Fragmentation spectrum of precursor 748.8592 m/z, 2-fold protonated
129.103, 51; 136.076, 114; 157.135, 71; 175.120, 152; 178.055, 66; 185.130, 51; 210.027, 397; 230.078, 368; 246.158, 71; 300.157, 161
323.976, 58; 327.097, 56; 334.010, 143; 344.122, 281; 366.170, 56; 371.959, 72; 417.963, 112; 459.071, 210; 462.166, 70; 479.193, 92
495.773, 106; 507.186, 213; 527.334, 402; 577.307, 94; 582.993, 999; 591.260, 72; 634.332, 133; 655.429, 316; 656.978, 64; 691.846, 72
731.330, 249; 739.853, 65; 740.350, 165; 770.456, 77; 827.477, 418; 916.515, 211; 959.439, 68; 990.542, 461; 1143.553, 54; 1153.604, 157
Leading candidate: NDNYYGDKPALAR (0.99)
Modifications: none | Theoretical neutral mass: 1495.7056 Da | Mass error: -1.1 ppm | Bonds covered: 10 of 12 | Precursor neutral mass: 1495.704 Da | Stretches of unproven order: P9-L11
Peak annotations: 136.076 = imm(Y), 157.135 = int(AL-CO), 175.120 = y1+, 185.130 = int(AL), 230.078 = b2+, 246.158 = y2+, 327.097 = b3-NH3+, 344.122 = b3+, 479.193 = a4+, 495.773 = y9++, 507.186 = b4+, 527.334 = y5+, 577.307 = y10++, 634.332 = y11++, 655.429 = y6+, 691.846 = y12++, 739.853 = parent-H2O++, 740.350 = parent-NH3++, 770.456 = y7+, 827.477 = y8+, 990.542 = y9+, 1153.604 = y10+

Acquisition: Enzyme used for proteolysis: trypsin. Spectra from Q Exactive.